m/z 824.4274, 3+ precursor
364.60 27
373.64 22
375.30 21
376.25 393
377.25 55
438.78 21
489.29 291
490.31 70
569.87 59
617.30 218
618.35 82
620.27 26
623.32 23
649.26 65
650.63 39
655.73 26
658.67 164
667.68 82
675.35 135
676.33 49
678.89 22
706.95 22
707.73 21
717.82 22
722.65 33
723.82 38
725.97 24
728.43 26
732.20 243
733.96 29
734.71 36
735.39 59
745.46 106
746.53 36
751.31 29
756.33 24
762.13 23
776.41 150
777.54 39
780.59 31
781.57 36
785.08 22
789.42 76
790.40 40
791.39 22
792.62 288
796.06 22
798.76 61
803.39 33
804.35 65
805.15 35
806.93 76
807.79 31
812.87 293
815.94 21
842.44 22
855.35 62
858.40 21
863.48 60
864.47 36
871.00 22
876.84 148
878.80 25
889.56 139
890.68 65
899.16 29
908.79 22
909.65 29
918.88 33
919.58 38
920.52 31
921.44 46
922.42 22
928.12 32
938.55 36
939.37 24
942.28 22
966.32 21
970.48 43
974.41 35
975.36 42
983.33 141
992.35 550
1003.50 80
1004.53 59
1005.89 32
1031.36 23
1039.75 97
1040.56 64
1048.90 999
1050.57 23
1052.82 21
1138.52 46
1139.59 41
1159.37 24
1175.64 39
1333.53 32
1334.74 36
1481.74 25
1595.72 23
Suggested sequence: [TMT6plex]-VC[Carbamidomethyl]SVTLNGDGTFDMQQLK[TMT6plex] (near certain)
Modifications: a TMT 6/10/11-plex tag on the N-terminus, carbamidomethylation on C2 and a TMT 6/10/11-plex tag on K18
Chemical formula: C100[13C]8H177N25[15N]2O34S2
Calculated monoisotopic mass: 2470.2602 Da
Protein match: Putative glucokinase-2 (EMI2, Q04409)
Location: 93-110
Neutral mass: 2470.260 Da
Order taken from the database: V1-V4, G8-D9, G10-T11, F12-D13, Q16-L17
Assignments: 376.25 [y1]; 617.30 [y3]; 745.46 [y4]; 1138.52 [y7]; 675.35 [b4]; 776.41 [b5]; 889.56 [b6]; 1003.50 [b7]; 1175.64 [b9]; 667.68 [b11 2+]; 1595.72 [b13]; 1048.90 [b17 2+]; 728.43 [y4-NH3]; 1039.75 [b17-H2O 2+]; 489.29 [b2 or y2]; 658.67 [b11-H2O 2+ or b11-NH3 2+]; 732.20 [b12-H2O 2+ or b12-NH3 2+]; 992.35 [y16 2+ or b16 2+]; 377.25 [y1 M+1]; 618.35 [y3 M+1]; 676.33 [b4 M+1]; 746.53 [y4 M+1]; 777.54 [b5 M+1]; 890.68 [b6 M+1]; 1004.53 [b7 M+1]; 1139.59 [y7 M+1]

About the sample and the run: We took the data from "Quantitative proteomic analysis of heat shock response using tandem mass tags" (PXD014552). Sampled organism(s): Saccharomyces cerevisiae. Reduction (TCEP), alkylation (iodoacetamide), chloroform-methanol cleanup, trypsin digestion, Sep-Pak desalting, TMT 2-plex labelling, basic-pH C18 fractionation into super-fractions, nano-LC C18 on Orbitrap Fusion/Lumos with CID MS2 ion trap and SPS-HCD MS3 (multinotch). Recorded for this sample: run type: fraction series; method: TMT 2-plex, multinotch SPS-MS3, Orbitrap Fusion; fraction: super-fraction 8. Low-resolution MS/MS; allow 0.5 m/z on fragment masses.